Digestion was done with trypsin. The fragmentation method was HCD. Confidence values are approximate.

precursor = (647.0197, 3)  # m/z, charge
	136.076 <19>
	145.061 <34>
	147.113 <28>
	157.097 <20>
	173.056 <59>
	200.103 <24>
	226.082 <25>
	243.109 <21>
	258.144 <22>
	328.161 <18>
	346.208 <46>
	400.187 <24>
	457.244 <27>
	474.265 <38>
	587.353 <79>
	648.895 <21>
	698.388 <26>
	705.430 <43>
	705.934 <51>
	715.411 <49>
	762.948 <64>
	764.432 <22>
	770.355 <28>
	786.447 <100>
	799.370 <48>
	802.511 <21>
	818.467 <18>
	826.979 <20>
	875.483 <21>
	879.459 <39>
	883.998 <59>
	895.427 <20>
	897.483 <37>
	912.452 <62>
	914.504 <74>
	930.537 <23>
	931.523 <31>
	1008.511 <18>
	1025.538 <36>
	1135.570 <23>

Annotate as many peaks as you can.
147.113 (y1 +K), 346.208 (y3 +AQ), 474.265 (y4 +Q), 587.353 (y5 +L), 715.411 (y6 +Q), 786.447 (y7 +A), 914.504 (y8 +Q), 648.895 (y11(2+) +RLL), 705.430 (y12(2+) +I), 762.948 (y13(2+) +D), 826.979 (y14(2+) +Q), 883.998 (y15(2+) +N), 173.056 (b1 +[+43.0058]-E), 799.370 (b6), 400.187 (b6(2+)), 912.452 (b7 +L), 1025.538 (b8 +L), 258.144 (y2-NH3), 457.244 (y4-NH3), 698.388 (y6-NH3), 897.483 (y8-NH3), 818.467 (y14-NH3(2+)), 875.483 (y15-NH3(2+)), 895.427 (b7-NH3), 1008.511 (b8-NH3), 145.061 (a1), 200.103 (QA internal), 243.109 (NQ internal), 328.161 (QAQ internal), 705.934 (y12(2+) M+1)

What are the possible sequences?
[+43.0058]-ENQDIRLLQAQLQAQK
Chance of being right: 99%
Runners-up: -

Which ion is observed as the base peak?
The signal at m/z 786.447 corresponds to y7, namely the last 7 residues (AQLQAQK), charge 1+.

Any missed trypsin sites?
The enzyme failed to cut after R6, giving a count of 1.